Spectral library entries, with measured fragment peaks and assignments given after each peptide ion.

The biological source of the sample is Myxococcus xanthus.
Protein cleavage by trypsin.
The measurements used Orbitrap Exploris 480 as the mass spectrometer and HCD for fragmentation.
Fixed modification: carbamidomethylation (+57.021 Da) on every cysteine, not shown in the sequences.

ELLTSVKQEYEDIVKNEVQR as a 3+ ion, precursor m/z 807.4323
261.16 10
310.16 38
356.22 12 b3
387.22 11 y6^2
439.25 12 b4-18
461.15 13
493.30 13 y8^2
550.81 13 y9^2
570.29 11
645.33 40 y5
667.32 16
684.33 9
689.03 9 y17^3
689.36 20 y17^3 M+1
718.35 12 b12^2
726.72 37 y18^3
738.37 10
743.44 10
750.40 22
755.37 15
757.37 11
764.41 12 y19^3
773.42 43 y6
795.42 10
796.43 9
799.41 17
799.93 13
801.43 55 precursor-18^3
801.76 100 precursor-17^3
825.41 15 y13^2
832.96 11
843.51 20
872.50 26 y7
889.46 36 y14^2
939.00 15 y15^2
941.01 13
969.01 16
982.51 37 y16^2
990.05 13
990.54 18
991.50 9
994.54 15
995.54 26
998.59 27
999.62 18
1005.51 9
1008.50 14
1033.03 47 y17^2
1088.60 21
1089.57 39 y18^2
1097.58 13
1112.64 15
1120.51 10
1123.61 9
1124.62 10
1139.57 27
1140.13 9
1154.13 14
1200.67 9
1226.63 13
1355.66 13
1392.72 8 y11
1435.68 16 b12
1436.70 13
P(correct): 0.90

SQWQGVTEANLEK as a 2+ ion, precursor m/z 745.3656
258.15 4 y2-18
276.16 5 y2
284.16 3
285.16 2 int. QGV
287.15 3 int. QW-28
298.12 17
315.14 26 int. QW
357.15 4
369.18 2
372.17 4 int. WQG
384.16 2 b3-18
385.15 3 b3-17
389.24 6 y3
402.18 20 b3
419.20 6
426.18 2
431.21 11
443.25 2
471.24 3 int. WQGV
503.28 8 y4
512.23 2
513.21 3 b4-17
514.23 2
526.76 3
530.24 6 b4
535.78 3 y10-18^2
569.25 2
570.23 2 b5-17
574.32 14 y5
587.26 4 b5
599.30 3
613.30 4
620.30 2
620.80 13
629.31 5 y11-17^2
637.82 11 y11^2
658.32 3
668.32 3 b6-18
669.30 3 b6-17
685.35 3 y6-18
686.33 5
692.85 3 y12-18^2
693.34 2 y12-17^2
700.34 2
703.36 11 y6
736.37 2
736.85 3 precursor-17^2
769.36 4 b7-18
786.40 2 y7-18
787.37 5 b7
796.38 3
804.41 47 y7
814.40 2
903.48 12 y8
942.48 3
955.46 9
960.31 2
960.50 100 y9
1070.55 5 y10-18
1071.53 27 y10-17
1088.56 33 y10
1239.60 3
1257.62 3 y11-17
1274.64 40 y11
P(correct): 0.99

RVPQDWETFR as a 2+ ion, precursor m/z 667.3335
256.18 9 b2
258.11 16
261.09 9
262.15 17
293.11 7
315.13 7
341.02 15
359.03 20
362.13 8
372.12 8
389.15 9
391.19 7
400.25 13
418.20 19
423.24 13 y3
429.09 9
443.19 7
462.23 7
488.28 9
489.24 19
495.22 11
500.18 14
556.27 7
560.27 6
575.31 6
576.27 19
589.27 7 y9^2
590.29 54
596.32 54 b5
613.26 10
631.28 9
633.29 100
645.33 12
649.33 14
650.30 8
652.95 7
658.32 14 precursor-18^2
658.82 47 precursor-17^2
703.37 59
732.36 41
734.36 7
738.36 47 y5
797.38 8
798.38 9
803.40 12
804.41 13
815.39 9
816.46 35
817.45 11
838.51 16
890.43 22
911.44 16 b7
927.49 7
933.47 10
944.51 16
949.51 12
950.51 8
1012.48 6 b8
1019.47 8
1073.56 19
1078.50 22 y8
1090.50 16
1159.54 10 b9
1177.55 19 y9
P(correct): 0.99

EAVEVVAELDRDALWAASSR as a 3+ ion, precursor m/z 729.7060
254.15 14
282.14 17 b3-18
300.16 17 b3
328.19 5 int. VEV
330.66 4 y6-17^2
390.19 6
411.19 26 b4-18
420.22 13 y4
425.73 4
429.20 15 b4
482.26 4
491.26 23 y5
510.25 13 b5-18
511.26 4
528.27 6 b5
566.80 16 y10^2
599.31 5
609.33 4 b6-18
610.36 6
610.86 6
622.99 5
623.34 6
624.31 6 y11^2
627.33 4 b6
664.34 5
672.34 4 y12-17^2
676.60 7
676.85 8
677.34 27 y6
680.85 12 y12^2
683.89 11
684.40 11
739.41 4
745.37 21 y13^2
747.93 6
748.42 8
765.36 4
779.37 13
780.89 79 y14^2
790.42 6 y7
809.39 12
812.95 5
830.43 100 y15^2
850.43 7
852.44 4
861.45 9 y8
869.45 5
871.45 5 y16-17^2
878.44 28
879.96 59 y16^2
889.47 4
897.99 6
898.48 9
901.77 7
902.13 9
935.48 10 y17-18^2
944.48 79 y17^2
953.99 5
962.49 5
991.52 8
994.02 27 y18^2
1492.78 4 b14-18
1510.78 5 b14
1511.76 5
P(correct): 0.99

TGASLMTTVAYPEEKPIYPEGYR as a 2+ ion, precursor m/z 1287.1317
317.15 2 b4
341.18 2
395.20 9 y3
402.23 4 a5
412.22 6 b5-18
430.23 7 b5
450.23 2
468.24 2
484.24 3 int. PEEK
533.28 3 a6
543.25 8 b6-18
561.27 8 b6
615.31 3
621.30 29 y5
626.30 3
644.31 7 b7-18
662.32 6 b7
686.36 2
727.34 7
728.35 3
743.38 3
745.36 14 b8-18
763.37 5 b8
784.37 10 y6
816.41 2
826.41 9
834.43 2
844.42 17 b9-18
857.45 4
862.43 6 b9
897.45 9 y7
915.46 15 b10-18
916.45 5
933.47 14 b10
956.47 3 y16^2
994.50 31 y8
1007.00 4 y17^2
1007.50 8
1060.52 4
1072.53 5 y18^2
1078.52 11 b11-18
1096.53 7 b11
1122.59 11 y9
1129.07 3 y19^2
1172.59 2 y20^2
1251.63 7 y10
1265.11 2
1266.10 2
1278.15 6
1278.64 12 precursor-17^2
1477.73 100 y12
1640.80 38 y13
1711.84 47 y14
1713.80 14
1790.93 2
1810.91 13 y15
1911.96 10 y16
1912.96 12 y16 M+1
1952.99 5 b18
2012.99 14 y17
2014.94 6
2144.13 6
2145.05 7
2180.10 3
P(correct): 0.99

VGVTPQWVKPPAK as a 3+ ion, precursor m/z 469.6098
256.17 5 b3
257.13 8
258.11 4
258.14 15 int. GVT
260.20 6
273.13 9
284.16 4
301.13 11
310.16 7
315.21 6 y3
324.23 4
325.19 4
357.22 5 b4
357.70 4
388.20 16
394.25 5 y4-18
406.20 9
412.20 6
412.26 45 y4
460.26 6
477.28 6 y8^2
481.79 5
483.27 6
487.26 19
505.27 4
508.29 7
511.27 8 int. PQWV
516.81 5
517.30 7 y9-17^2
525.81 100 y9^2
525.91 4
540.36 15 y5
547.30 4
558.30 31
567.33 5 y10-18^2
570.36 14
576.33 34 y10^2
579.22 18
609.32 5
618.33 4
630.35 4
639.43 14
645.38 5 y12-18^2
654.38 19 y12^2
662.28 4
692.31 5
697.36 4
710.37 7
714.39 7
721.34 4
723.41 4
726.36 7
749.32 21
766.40 4
767.40 7
790.39 6
811.51 5
825.51 35 y7
826.50 14
838.45 8
848.40 6
953.56 8 y8
962.56 5
1050.61 23 y9
P(correct): 0.99